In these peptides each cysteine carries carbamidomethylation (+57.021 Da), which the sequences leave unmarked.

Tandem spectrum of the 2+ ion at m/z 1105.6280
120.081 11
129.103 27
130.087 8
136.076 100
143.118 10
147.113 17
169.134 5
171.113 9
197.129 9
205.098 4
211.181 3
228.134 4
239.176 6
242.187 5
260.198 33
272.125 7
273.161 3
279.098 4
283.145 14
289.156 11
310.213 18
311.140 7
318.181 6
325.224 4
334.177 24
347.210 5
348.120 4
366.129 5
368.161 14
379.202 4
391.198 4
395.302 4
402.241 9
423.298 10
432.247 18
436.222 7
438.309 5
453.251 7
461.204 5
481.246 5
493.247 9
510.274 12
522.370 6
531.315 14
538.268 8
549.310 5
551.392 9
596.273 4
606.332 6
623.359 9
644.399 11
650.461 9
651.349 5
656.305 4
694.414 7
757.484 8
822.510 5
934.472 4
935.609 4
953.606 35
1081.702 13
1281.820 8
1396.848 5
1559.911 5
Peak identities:
147.113 y1 +K
260.198 y2 +L
432.247 y4 +GD
531.315 y5 +V
644.399 y6 +L
757.484 y7 +L
953.606 y9 +PV
1081.702 y10 +K
1281.820 y12 +SI
1396.848 y13 +D
1559.911 y14 +Y
171.113 b2 +GL
334.177 b3 +Y
481.246 b4 +F
538.268 b5 +G
651.349 b6 +L
129.103 y1-18
130.087 y1-17
242.187 y2-18
143.118 a2
453.251 a4
510.274 a5
623.359 a6
169.134 PV-28 internal
197.129 PV internal
205.098 FG internal
272.125 VGD internal
279.098 YD internal
283.145 YF-28 internal
310.213 PVL internal
311.140 YF internal
318.181 FGL internal
325.224 KPV internal
348.120 YDS-18 internal
366.129 YDS internal
368.161 YFG internal
423.298 PVLL internal
438.309 IKPV internal
522.370 PVLLV internal
120.081 immonium F
136.076 immonium Y
Putative peptide: GLYFGLYDSIKPVLLVGDLK (confidence 99%)
Elemental formula: C107H168N22O28
Share of listed intensity explained: 80%
Cleavages seen: 15 of 19
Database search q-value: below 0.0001
Protein's organism: Neurospora crassa
Residues whose order the peaks leave open: G1-L2, S9-I10, P12-V13, G17-D18

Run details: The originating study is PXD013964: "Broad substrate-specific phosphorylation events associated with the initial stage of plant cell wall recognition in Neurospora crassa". In terms of species, the sample is from Neurospora crassa. Recorded for this sample: strain: FGSC 2489; genotype: wild type; medium: Vogel's salts, pre-grown on 2% sucrose; treatment: D-xylose; dose: 2 mM; time: 2 minute. Digestion: trypsin. These spectra were measured on Q Exactive.